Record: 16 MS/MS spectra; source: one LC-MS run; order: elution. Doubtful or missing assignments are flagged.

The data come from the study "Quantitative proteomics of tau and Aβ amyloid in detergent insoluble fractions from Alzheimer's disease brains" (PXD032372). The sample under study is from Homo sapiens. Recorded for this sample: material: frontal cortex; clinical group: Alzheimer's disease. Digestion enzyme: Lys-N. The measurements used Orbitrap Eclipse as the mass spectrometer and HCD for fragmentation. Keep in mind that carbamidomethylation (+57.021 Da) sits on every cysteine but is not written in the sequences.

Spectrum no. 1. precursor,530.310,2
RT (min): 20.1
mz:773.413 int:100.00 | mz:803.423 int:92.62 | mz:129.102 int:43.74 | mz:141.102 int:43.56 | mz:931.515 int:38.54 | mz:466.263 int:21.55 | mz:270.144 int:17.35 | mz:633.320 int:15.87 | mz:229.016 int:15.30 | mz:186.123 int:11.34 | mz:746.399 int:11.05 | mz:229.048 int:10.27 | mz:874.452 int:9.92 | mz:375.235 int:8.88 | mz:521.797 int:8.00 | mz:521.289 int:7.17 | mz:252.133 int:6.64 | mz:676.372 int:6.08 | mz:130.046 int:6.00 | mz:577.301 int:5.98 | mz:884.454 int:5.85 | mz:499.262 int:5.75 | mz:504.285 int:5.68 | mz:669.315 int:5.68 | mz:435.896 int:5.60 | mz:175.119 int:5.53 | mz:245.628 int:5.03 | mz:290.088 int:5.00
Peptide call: KKGIEESLR
Match probability: 0.99
Other candidates: none
Elemental formula: C45H82N14O15
Monoisotopic mass: 1058.6084 Da
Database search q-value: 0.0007
Source protein: Hydroxyacyl-coenzyme A dehydrogenase, mitochondrial (HADH, Q16836)
Neutral mass: 1058.605 Da
Peak assignments: {"y1": 175.119, "y3": 375.235, "y8^2": 466.263, "y4": 504.285, "prec-NH3^2": 521.797, "y5": 633.320, "y6": 746.399, "y7": 803.423, "y8": 931.515}

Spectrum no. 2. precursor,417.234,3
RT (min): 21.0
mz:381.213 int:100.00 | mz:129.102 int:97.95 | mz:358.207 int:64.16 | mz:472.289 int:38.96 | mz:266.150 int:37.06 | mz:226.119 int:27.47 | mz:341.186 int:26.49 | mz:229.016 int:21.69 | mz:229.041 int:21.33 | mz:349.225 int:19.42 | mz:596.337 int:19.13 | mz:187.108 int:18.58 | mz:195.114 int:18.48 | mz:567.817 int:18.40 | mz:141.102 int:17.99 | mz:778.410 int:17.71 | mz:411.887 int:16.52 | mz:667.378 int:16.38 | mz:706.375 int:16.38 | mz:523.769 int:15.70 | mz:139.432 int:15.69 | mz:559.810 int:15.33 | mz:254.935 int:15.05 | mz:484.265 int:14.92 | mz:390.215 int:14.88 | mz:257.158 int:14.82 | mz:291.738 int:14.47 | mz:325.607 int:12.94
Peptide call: KQTPQASKPPAP
Match probability: 0.99
Other candidates: none
Elemental formula: C55H92N16O17
Monoisotopic mass: 1248.6826 Da
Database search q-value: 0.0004
Source protein: Oxidation resistance protein 1 (OXR1, Q8N573)
Neutral mass: 1248.680 Da
Peak assignments: {"y2": 187.108, "b2": 257.158, "y3-H2O": 266.150, "b3-NH3": 341.186, "b3": 358.207, "y4": 381.213, "b11^2": 567.817, "y6": 596.337, "y7": 667.378, "y8-NH3": 778.410}

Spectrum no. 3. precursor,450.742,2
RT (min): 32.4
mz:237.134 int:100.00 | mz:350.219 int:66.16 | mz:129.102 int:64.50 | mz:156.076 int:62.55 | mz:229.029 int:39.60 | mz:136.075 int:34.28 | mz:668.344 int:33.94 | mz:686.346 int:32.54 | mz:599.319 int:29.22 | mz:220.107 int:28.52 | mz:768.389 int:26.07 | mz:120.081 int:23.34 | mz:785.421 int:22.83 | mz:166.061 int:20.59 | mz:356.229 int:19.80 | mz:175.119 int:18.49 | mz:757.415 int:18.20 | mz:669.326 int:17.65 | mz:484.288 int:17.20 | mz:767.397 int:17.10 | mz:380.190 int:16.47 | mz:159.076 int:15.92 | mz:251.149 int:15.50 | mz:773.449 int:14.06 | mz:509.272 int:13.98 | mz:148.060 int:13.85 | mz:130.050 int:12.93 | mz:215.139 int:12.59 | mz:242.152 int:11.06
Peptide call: KNIQDSVP
Match probability: 0.99
Other candidates: none
Elemental formula: C38H65N11O14
Monoisotopic mass: 899.4712 Da
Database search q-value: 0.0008
Source protein: Dynamin-1-like protein (DNM1L, O00429)
Neutral mass: 899.469 Da
Peak assignments: {"y2": 215.139, "b3": 356.229, "b4": 484.288, "b5": 599.319, "b6-H2O": 668.344, "b6-NH3": 669.326, "b6": 686.346, "b7-H2O": 767.397, "b7-NH3": 768.389, "b7": 785.421}

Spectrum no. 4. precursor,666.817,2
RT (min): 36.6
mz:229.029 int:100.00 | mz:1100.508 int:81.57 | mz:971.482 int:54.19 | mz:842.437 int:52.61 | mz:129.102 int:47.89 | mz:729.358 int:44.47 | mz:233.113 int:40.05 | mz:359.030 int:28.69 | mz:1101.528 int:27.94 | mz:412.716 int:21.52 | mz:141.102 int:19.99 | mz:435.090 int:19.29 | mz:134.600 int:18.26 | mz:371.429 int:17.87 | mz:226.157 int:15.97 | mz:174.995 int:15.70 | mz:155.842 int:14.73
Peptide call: KGGSGSGPTIEEVD
Match probability: 0.90
Other candidates: none
Elemental formula: C54H89N15O24
Monoisotopic mass: 1331.6205 Da
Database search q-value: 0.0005
Source protein: Heat shock 70 kDa protein 1A (HSPA1A, P0DMV8)
Neutral mass: 1331.619 Da
Peak assignments: {"y2": 233.113, "b10-H2O^2": 412.716, "b9": 729.358, "b10": 842.437, "b11": 971.482, "b12": 1100.508}

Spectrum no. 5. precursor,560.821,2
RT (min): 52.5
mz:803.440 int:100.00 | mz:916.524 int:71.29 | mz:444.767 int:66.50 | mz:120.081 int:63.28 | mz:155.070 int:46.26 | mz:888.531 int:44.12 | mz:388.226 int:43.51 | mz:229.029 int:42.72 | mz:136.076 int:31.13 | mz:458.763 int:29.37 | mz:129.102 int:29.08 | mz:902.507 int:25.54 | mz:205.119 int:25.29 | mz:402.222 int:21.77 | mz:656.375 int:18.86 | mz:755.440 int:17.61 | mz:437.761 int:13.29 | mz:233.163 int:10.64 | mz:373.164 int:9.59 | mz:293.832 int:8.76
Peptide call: KREELFIVS
Match probability: 0.90
Other candidates: none
Elemental formula: C51H85N13O15
Monoisotopic mass: 1119.6288 Da
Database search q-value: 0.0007
Source protein: Aldo-keto reductase family 1 member B1 (AKR1B1, P15121)
Neutral mass: 1119.627 Da
Peak assignments: {"immonium F": 120.081, "y2": 205.119, "b6^2": 402.222, "b7^2": 458.763, "b5": 656.375, "b6": 803.440, "a7": 888.531, "b7": 916.524}

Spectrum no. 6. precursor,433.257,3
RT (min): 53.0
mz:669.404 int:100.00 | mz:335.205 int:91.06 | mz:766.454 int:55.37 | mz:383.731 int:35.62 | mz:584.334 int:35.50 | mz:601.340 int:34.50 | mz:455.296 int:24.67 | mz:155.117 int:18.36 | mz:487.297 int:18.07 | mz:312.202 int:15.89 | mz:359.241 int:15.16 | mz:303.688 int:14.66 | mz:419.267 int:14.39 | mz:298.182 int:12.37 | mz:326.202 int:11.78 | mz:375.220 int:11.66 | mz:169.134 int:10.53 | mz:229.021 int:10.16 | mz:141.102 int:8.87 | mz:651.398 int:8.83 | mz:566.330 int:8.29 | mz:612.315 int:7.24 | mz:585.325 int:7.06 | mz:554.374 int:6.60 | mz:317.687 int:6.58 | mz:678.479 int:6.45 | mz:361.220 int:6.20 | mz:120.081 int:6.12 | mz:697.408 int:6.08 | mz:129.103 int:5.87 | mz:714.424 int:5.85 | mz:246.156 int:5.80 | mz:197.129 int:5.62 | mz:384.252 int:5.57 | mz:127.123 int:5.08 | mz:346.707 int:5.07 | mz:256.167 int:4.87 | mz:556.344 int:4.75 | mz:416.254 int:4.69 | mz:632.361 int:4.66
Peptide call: KALAAELNQLRA
Match probability: 0.99
Other candidates: none
Elemental formula: C56H100N18O17
Monoisotopic mass: 1296.7514 Da
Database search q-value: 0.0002
Source protein: Glial fibrillary acidic protein (GFAP, P14136)
Neutral mass: 1296.749 Da
Peak assignments: {"y2": 246.156, "internal ALA": 256.167, "y3": 359.241, "b5": 455.296, "y4": 487.297, "a6": 556.344, "b6-H2O": 566.330, "b6": 584.334, "y5": 601.340, "y6": 714.424}

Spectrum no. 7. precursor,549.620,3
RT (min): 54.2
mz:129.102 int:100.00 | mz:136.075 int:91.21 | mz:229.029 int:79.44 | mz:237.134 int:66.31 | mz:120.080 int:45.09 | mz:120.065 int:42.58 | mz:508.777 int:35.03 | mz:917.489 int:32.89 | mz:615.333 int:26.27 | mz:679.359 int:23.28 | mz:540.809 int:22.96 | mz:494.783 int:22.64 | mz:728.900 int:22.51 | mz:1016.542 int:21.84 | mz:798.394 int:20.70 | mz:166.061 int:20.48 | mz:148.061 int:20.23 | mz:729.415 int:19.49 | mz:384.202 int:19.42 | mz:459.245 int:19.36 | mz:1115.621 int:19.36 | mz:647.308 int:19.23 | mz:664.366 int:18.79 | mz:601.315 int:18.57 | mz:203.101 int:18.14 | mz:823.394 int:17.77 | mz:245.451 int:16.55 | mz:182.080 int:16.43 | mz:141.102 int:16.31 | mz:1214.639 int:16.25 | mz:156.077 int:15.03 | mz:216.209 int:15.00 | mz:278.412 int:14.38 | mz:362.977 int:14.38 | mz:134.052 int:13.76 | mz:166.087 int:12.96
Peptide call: KQLRFEDVVNQSSP
Match probability: 0.90
Other candidates: none
Elemental formula: C71H115N21O24
Monoisotopic mass: 1645.8424 Da
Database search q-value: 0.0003
Source protein: Nucleolysin TIAR (TIAL1, Q01085)
Neutral mass: 1645.838 Da
Peak assignments: {"b2-H2O^2": 120.080, "y2": 203.101, "b7^2": 459.245, "b8^2": 508.777, "b10^2": 615.333, "b11^2": 679.359, "b7": 917.489, "b8": 1016.542, "b9": 1115.621}

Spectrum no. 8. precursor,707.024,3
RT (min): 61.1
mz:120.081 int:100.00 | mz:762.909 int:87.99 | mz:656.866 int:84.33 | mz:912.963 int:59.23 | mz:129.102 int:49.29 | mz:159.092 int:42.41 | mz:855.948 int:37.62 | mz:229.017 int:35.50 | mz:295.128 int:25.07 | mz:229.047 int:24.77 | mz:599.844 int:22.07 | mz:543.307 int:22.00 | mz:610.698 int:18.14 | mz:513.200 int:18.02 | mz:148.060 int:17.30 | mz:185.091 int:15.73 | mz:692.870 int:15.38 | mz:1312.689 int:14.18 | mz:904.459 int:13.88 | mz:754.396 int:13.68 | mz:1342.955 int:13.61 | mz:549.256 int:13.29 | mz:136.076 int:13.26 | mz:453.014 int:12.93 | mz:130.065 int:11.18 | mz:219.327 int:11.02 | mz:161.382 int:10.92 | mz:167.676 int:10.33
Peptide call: KTKENRQSIINPDWNFE
Match probability: 0.90
Other candidates: none
Elemental formula: C93H143N27O30
Monoisotopic mass: 2118.0494 Da
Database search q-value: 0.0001
Source protein: Vesicle-fusing ATPase (NSF, P46459)
Neutral mass: 2118.050 Da
Peak assignments: {"immonium F": 120.081, "y1": 148.060, "immonium W": 159.092, "y2": 295.128, "b9^2": 543.307, "b10^2": 599.844, "b11^2": 656.866, "b13-NH3^2": 754.396, "b13^2": 762.909, "b14^2": 855.948, "b15-NH3^2": 904.459, "b15^2": 912.963}

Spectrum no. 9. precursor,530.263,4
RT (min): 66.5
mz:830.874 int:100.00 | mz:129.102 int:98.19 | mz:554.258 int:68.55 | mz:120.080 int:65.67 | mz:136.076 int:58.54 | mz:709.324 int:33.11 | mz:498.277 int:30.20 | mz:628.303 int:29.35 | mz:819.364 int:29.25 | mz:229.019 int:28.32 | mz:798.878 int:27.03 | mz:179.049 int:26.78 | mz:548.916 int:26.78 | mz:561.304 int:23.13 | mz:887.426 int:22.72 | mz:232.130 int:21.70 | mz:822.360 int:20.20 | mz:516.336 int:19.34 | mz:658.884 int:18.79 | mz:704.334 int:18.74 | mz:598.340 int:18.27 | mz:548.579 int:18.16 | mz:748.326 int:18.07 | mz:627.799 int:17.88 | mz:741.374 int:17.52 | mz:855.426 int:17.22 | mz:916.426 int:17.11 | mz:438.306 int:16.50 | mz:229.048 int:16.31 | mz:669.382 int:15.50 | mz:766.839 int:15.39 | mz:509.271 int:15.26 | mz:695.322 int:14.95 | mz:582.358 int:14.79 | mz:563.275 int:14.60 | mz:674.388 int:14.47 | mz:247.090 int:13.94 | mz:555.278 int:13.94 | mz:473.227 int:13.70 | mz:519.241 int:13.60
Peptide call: KDEM[+15.9949]ARHLQEYQDLLNV
Match probability: 0.90
Other candidates: none
Elemental formula: C90H144N26O31S
Monoisotopic mass: 2117.0212 Da
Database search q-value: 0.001
Source protein: Glial fibrillary acidic protein (GFAP, P14136)
Neutral mass: 2117.023 Da
Peak assignments: {"immonium Y": 136.076, "y2": 232.130, "b11^3": 473.227, "b13^3": 554.258, "b9^2": 563.275, "b10^2": 627.799, "b11^2": 709.324, "b13-NH3^2": 822.360, "b13^2": 830.874, "b14^2": 887.426}

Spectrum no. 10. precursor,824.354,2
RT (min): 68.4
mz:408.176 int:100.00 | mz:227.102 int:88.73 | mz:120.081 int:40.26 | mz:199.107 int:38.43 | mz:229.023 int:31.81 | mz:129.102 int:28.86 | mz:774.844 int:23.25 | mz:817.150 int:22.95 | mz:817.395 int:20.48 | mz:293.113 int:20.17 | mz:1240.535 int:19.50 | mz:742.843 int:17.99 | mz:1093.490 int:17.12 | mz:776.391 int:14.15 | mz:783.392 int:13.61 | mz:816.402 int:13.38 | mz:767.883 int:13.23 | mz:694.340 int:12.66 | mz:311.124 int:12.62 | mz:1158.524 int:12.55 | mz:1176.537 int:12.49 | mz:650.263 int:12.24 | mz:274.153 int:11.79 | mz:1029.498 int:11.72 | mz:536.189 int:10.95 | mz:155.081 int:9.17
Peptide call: KVCM[+15.9949]DLNDTFPEY
Match probability: 0.90
Other candidates: none
Elemental formula: C71H106N16O25S2
Monoisotopic mass: 1646.6956 Da
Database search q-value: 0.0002
Source protein: Guanine deaminase (GDA, Q9Y2T3)
Neutral mass: 1646.693 Da
Peak assignments: {"immonium F": 120.081, "y2-H2O": 293.113, "y2": 311.124, "y3": 408.176, "b5": 650.263, "b10-CH4SO": 1176.537, "b10": 1240.535}

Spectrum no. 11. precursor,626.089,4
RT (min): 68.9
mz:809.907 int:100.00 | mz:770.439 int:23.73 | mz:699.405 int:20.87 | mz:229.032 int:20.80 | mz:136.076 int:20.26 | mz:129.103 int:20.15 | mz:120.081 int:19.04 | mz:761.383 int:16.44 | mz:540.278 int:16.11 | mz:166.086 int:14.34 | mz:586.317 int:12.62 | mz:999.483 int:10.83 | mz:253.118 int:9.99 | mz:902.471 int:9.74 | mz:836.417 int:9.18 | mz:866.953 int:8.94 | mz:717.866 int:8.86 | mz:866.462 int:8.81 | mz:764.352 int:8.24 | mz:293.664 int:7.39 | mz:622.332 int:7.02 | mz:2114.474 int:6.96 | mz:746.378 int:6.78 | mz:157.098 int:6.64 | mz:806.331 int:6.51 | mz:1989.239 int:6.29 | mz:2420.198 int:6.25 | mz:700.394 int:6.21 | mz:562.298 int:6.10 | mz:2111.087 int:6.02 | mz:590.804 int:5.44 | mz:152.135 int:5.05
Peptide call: KTDIQIALPSGCYGRVAPRSGLAA
Match probability: 0.90
Other candidates: none
Elemental formula: C108H181N33O33S
Monoisotopic mass: 2500.3220 Da
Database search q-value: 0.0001
Source protein: Deoxyuridine 5'-triphosphate nucleotidohydrolase, mitochondrial (DUT, P33316)
Neutral mass: 2500.327 Da
Peak assignments: {"immonium Y": 136.076, "b5^2": 293.664, "y16^3": 540.278, "b5": 586.317, "b6": 699.405, "y14^2": 717.866, "y15^2": 761.383, "b7": 770.439, "y16^2": 809.907, "y17^2": 866.462}

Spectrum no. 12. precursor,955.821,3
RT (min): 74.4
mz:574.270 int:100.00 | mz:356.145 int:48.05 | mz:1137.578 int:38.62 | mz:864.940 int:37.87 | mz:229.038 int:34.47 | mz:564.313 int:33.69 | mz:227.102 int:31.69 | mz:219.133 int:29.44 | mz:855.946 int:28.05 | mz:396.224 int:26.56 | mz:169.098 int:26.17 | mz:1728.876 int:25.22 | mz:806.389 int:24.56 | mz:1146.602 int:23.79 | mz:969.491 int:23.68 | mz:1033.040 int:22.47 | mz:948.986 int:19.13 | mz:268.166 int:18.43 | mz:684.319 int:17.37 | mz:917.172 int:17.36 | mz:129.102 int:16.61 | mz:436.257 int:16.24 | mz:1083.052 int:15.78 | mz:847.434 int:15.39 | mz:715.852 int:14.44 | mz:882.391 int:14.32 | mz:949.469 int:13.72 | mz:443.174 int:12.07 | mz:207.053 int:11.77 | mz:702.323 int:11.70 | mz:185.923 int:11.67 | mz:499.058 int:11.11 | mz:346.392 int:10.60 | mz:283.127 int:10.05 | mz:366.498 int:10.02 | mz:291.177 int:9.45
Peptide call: KQKGDTPASATAGDTLSVPAPAVQPEESL
Match probability: 0.60
Other candidates: other (0.40)
Neutral mass: 2864.441 Da
Peak assignments: {"internal PA": 169.098, "y2": 219.133, "internal PE": 227.102, "internal VPA": 268.166, "internal PEE": 356.145, "internal PAVQ": 396.224, "internal PAPAV": 436.257, "internal PEES": 443.174, "internal PAPAVQ": 564.313, "y5": 574.270, "y6-H2O": 684.319, "y6": 702.323, "b18-H2O^2": 855.946, "b18^2": 864.940, "b20^2": 948.986, "y9": 969.491, "b22^2": 1033.040, "y11": 1137.578, "b24^2": 1146.602, "b18": 1728.876}

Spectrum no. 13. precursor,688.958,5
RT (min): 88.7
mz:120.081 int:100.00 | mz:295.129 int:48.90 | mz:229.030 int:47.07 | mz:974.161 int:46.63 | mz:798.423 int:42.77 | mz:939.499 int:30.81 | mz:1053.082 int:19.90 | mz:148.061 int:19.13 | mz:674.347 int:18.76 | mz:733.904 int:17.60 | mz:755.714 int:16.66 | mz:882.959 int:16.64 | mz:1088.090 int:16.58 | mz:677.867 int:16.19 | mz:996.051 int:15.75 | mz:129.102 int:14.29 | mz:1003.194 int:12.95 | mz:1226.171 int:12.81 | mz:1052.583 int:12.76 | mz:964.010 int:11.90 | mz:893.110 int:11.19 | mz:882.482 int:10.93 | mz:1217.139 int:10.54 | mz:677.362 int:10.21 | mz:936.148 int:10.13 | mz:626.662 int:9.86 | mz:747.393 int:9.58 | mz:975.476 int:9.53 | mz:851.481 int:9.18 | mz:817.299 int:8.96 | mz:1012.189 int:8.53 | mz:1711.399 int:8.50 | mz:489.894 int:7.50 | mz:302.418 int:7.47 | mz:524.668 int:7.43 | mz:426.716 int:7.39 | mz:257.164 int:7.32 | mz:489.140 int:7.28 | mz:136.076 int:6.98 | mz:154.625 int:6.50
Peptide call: KDLEQRRAAGEVLEPANLLAEEKDEDLLFE
Match probability: 0.90
Other candidates: none
Elemental formula: C149H242N40O53
Monoisotopic mass: 3439.7471 Da
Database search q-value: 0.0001
Source protein: V-type proton ATPase subunit D (ATP6V1D, Q9Y5K8)
Neutral mass: 3439.754 Da
Peak assignments: {"immonium F": 120.081, "y1": 148.061, "y2": 295.129, "b17^3": 626.662, "b12^2": 677.362, "b12^2 M+1": 677.867, "b13^2": 733.904, "b14^2": 798.423, "b16^2": 882.482, "b17^2": 939.499, "b26^3": 974.161, "b18^2": 996.051, "b19^2": 1052.583, "b19^2 M+1": 1053.082, "b20^2": 1088.090, "b22^2": 1217.139}

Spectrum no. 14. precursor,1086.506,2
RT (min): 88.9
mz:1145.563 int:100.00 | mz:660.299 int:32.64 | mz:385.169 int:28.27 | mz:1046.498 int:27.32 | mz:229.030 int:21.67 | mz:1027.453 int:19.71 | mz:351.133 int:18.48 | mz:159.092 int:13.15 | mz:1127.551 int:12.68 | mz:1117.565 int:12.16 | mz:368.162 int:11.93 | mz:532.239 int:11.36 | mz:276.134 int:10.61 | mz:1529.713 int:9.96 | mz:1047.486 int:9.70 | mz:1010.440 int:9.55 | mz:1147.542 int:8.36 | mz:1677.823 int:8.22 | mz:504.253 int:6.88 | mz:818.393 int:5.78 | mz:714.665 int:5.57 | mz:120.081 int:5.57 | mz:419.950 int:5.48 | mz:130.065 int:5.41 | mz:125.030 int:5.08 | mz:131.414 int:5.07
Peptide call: KGTLQCEASAVPSAEFQWY
Match probability: 0.60
Other candidates: other (0.40)
Neutral mass: 2170.997 Da
Peak assignments: {"immonium F": 120.081, "immonium W": 159.092, "internal FQ": 276.134, "y2": 368.162, "internal PSAEF": 532.239, "internal PSAEFQ": 660.299, "y8-NH3": 1010.440, "y8": 1027.453, "b10": 1046.498, "a11": 1117.565, "b11-H2O": 1127.551, "b11": 1145.563, "b15": 1529.713}

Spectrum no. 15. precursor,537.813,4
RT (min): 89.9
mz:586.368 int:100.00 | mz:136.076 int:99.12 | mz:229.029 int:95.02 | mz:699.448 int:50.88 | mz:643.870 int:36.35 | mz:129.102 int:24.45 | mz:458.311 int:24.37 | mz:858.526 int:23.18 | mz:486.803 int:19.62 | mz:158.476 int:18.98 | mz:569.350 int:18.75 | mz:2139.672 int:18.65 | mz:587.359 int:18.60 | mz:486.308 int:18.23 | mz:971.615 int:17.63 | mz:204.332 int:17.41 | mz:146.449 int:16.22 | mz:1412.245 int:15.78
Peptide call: KDVRFIVLSNNYLQIRGI
Match probability: 0.90
Other candidates: none
Elemental formula: C98H162N28O26
Monoisotopic mass: 2147.2215 Da
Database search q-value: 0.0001
Source protein: Neural cell adhesion molecule 1 (NCAM1, P13591)
Neutral mass: 2147.223 Da
Peak assignments: {"immonium Y": 136.076, "y4": 458.311, "b8^2": 486.308, "y5-NH3": 569.350, "y5": 586.368, "b11^2": 643.870, "y6": 699.448, "b7": 858.526, "b8": 971.615}

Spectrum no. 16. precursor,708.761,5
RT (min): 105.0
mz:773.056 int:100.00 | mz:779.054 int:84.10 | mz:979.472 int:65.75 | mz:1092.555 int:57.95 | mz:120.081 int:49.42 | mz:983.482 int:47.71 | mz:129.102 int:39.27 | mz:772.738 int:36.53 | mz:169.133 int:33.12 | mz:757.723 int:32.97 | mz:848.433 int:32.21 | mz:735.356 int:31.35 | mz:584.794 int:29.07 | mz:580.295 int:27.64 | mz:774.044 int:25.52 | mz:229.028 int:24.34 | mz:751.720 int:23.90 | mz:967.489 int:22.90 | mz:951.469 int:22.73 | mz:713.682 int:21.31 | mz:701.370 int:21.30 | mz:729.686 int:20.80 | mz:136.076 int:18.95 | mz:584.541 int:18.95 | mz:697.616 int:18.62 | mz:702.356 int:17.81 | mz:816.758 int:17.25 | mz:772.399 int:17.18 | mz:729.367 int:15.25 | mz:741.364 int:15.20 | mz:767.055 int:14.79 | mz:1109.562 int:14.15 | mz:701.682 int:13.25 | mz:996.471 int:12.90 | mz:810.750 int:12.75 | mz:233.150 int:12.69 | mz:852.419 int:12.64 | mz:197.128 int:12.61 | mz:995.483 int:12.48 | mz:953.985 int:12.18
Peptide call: KLAMQEFMILPVGAESFRDAM[+15.9949]RLGAEVYHTL
Match probability: 0.60
Other candidates: other (0.40)
Neutral mass: 3538.769 Da
Peak assignments: {"immonium F": 120.081, "immonium Y": 136.076, "y2": 233.150, "b6": 701.370, "y19^3": 713.682, "y21^3": 779.054, "y22^3": 816.758, "b7": 848.433, "b8": 979.472, "b9": 1092.555, "b20-NH3^2": 1109.562}